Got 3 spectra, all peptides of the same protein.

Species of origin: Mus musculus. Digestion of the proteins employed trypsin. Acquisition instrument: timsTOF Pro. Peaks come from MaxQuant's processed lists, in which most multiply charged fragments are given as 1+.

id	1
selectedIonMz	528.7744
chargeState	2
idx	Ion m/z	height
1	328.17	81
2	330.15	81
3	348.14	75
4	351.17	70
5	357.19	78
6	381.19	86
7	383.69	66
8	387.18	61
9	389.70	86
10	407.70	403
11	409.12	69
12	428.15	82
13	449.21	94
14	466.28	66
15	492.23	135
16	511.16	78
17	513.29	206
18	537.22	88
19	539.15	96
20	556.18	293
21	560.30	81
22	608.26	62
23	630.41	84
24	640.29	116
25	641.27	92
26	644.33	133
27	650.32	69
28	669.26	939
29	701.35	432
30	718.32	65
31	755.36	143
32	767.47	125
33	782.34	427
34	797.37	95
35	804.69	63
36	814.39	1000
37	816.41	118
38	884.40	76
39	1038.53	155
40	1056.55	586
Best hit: C(cam)EHELLKK (99%)
Fragment matches:
409.12: b3-H2O
556.18: b4
630.41: y5
669.26: b5
767.47: y6
782.34: b6
1056.55: prec

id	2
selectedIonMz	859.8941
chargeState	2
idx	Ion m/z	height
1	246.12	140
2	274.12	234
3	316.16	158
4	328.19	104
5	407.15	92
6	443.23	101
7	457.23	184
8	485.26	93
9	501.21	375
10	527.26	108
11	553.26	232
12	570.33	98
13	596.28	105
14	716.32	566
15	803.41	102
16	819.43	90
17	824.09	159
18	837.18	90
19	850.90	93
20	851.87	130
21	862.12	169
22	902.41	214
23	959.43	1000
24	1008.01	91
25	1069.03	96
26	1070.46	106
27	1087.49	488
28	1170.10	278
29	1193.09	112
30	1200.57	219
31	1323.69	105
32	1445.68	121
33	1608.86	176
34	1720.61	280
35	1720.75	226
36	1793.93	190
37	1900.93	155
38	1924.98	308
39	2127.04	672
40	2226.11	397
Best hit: SWSSAIQGWYNEYK (99%)
Fragment matches:
246.12: a2
274.12: b2
501.21: b5-H2O
553.26: y4
716.32: y5
850.90: prec-H2O++
902.41: y6
959.43: y7
1070.46: y8-NH3
1087.49: y8
1200.57: y9
1445.68: y12

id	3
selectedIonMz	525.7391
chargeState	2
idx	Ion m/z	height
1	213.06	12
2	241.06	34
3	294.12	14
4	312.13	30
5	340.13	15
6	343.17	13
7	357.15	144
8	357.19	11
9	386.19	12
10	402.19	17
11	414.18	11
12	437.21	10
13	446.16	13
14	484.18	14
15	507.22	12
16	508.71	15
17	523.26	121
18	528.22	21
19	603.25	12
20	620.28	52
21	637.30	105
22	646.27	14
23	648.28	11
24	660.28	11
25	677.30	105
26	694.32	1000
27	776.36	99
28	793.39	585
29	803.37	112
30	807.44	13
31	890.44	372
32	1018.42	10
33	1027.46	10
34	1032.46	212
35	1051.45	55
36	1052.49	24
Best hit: C(cam)PVGNYQGR (99%)
Fragment matches:
357.15: b3
414.18: b4
437.21: y8-NH3++
523.26: y4
528.22: b5
620.28: y5-NH3
637.30: y5
677.30: y6-NH3
694.32: y6
776.36: y7-NH3
793.39: y7
890.44: y8

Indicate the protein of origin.
Cysteine-rich secretory protein 1 (Crisp1, Q03401).

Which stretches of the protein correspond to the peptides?
SWSSAIQGWYNEYK (108-121), CPVGNYQGR (171-179), CEHELLKK (224-231).

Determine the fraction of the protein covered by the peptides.
Coverage 13% (31/244 residues).